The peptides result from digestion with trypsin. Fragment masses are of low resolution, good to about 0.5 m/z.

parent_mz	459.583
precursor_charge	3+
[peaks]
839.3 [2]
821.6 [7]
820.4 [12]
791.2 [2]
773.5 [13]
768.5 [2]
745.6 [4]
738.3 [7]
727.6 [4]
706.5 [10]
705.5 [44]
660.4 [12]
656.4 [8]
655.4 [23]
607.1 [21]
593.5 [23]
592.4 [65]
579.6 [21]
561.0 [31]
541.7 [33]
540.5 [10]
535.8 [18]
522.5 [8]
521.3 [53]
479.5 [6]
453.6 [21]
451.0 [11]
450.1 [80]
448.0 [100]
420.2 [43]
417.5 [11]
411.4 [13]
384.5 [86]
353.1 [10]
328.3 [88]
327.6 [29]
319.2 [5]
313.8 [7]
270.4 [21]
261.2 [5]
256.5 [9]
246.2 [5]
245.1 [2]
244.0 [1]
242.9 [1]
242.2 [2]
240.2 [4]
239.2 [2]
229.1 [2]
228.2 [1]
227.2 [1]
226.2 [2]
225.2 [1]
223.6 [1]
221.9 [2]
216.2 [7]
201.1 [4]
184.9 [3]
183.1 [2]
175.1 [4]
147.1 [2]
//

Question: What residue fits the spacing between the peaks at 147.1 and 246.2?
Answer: The gap amounts to 99.1; the matching residue is valine (V) at residue mass 99.1.

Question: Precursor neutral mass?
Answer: The value is 1375.727 Da, the product of (m/z − 1.00728) and 3.

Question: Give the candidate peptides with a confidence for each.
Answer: QKYHDLAFQVK (confidence 99%)

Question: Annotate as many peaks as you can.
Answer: y1 = 147.1, y2 = 246.2, y4 = 521.3, y4^2 = 261.2, y5 = 592.4, y6 = 705.5, y6^2 = 353.1, y7 = 820.4, y8^2 = 479.5, y9^2 = 561.0, b3 = 420.2, b2-NH3 = 240.2, b5-H2O^2 = 327.6, b6-H2O^2 = 384.5, parent-H2O^3 = 453.6, y4+i = 522.5, y5+i = 593.5, y6+i = 706.5, y7+i = 821.6